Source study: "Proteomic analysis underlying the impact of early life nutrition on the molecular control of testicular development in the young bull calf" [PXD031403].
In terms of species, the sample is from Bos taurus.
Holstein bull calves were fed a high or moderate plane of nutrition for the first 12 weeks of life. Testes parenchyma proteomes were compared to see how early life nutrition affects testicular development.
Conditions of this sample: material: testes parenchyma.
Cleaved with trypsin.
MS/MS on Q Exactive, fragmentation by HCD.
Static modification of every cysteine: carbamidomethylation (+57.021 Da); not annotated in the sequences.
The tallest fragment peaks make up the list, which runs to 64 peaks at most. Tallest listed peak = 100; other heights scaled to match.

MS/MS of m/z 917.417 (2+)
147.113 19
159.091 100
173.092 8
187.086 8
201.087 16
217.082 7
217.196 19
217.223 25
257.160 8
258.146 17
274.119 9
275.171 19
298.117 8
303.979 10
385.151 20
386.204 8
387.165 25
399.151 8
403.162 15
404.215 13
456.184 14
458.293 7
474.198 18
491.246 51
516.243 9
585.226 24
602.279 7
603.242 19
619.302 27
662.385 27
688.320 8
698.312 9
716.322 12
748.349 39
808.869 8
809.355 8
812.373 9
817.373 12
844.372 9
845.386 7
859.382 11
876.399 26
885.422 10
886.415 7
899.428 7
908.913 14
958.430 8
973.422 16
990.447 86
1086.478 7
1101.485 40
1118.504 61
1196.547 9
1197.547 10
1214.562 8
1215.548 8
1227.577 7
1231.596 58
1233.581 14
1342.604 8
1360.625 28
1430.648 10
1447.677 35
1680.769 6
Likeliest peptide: AEWSELQNQEQSEQK - firm, 99%
Mods: none; Molecular formula: C76H116N22O31; Bonds covered: 13 of 14; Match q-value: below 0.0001; Source protein: protein-tyrosine-phosphatase (PTPN12, A0A3Q1M0B4); Protein's organism: Bos taurus; Precursor neutral mass: 1832.819 Da
Peak labels: {"y1": 147.11, "imm(W)": 159.09, "a2": 173.09, "b2": 201.09, "int(SE)": 217.08, "y2-H2O": 257.16, "y2-NH3": 258.15, "int(WS)": 274.12, "y2": 275.17, "int(EWS-H2O)": 385.15, "y3-H2O": 386.20, "b3": 387.17, "int(EWS)": 403.16, "y3": 404.22, "b4-H2O": 456.18, "b4": 474.20, "y4": 491.25, "int(WSEL)": 516.24, "b5-H2O": 585.23, "y5-NH3": 602.28, "b5": 603.24, "y5": 619.30, "b6-H2O": 698.31, "b6": 716.32, "y6": 748.35, "y13-NH3(2+)": 808.87, "y13(2+)": 817.37, "b7": 844.37, "y7-NH3": 859.38, "y7": 876.40, "precursor-NH3(2+)": 908.91, "b8": 958.43, "y8-NH3": 973.42, "y8": 990.45, "b9": 1086.48, "y9-NH3": 1101.49, "y9": 1118.50, "y10-NH3": 1214.56, "b10": 1215.55, "y10": 1231.60, "y11-H2O": 1342.60, "y11": 1360.63, "y12-NH3": 1430.65, "y12": 1447.68}